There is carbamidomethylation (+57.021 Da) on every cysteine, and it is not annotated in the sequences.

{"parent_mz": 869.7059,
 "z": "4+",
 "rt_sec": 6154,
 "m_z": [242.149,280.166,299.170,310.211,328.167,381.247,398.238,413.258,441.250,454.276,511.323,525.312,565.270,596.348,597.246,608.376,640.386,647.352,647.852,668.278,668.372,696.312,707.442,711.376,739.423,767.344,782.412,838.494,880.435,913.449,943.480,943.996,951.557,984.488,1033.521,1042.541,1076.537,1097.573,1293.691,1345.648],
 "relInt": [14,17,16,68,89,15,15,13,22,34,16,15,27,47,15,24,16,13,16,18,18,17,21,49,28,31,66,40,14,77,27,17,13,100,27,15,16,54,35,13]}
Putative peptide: MPVLGGLAVLQEMNERFPTVPVIAMADAAHVAK - 0.99
Modifications: none
Calculated monoisotopic mass: 3474.8190 Da
Explained intensity: 75%
Bond coverage: 16 of 32
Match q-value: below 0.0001
Ion assignments: 242.149 is internal-LQ, 299.170 is internal-GGLA, 310.211 is internal-PVL, 328.167 is b3+, 381.247 is internal-PVIA, 413.258 is a4+, 441.250 is b4+, 454.276 is y4+, 525.312 is y5+, 596.348 is y6+, 640.386 is a7+, 647.352 is y13++, 647.852 is y13++ 13C, 668.372 is b7+, 711.376 is y7+, 739.423 is b8+, 782.412 is y8+, 913.449 is y9+, 943.480 is b17++, 951.557 is b10+, 984.488 is y10+, 1033.521 is b19-H2O++, 1042.541 is b19++, 1097.573 is y11+, 1293.691 is y13+

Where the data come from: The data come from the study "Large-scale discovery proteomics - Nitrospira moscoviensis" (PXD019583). organism=Nitrospira moscoviensis. The sample: run type: fraction series; strain: M-1; genome: NZ_CP011801.1; material: cells; medium: NOB mineral salts medium with nitrite; setting: membrane bioreactor, steady state; extract: soluble protein fraction, high pH reversed-phase fractionated; fraction: high pH fraction 8. Protease for the digest: trypsin. Run on Q Exactive.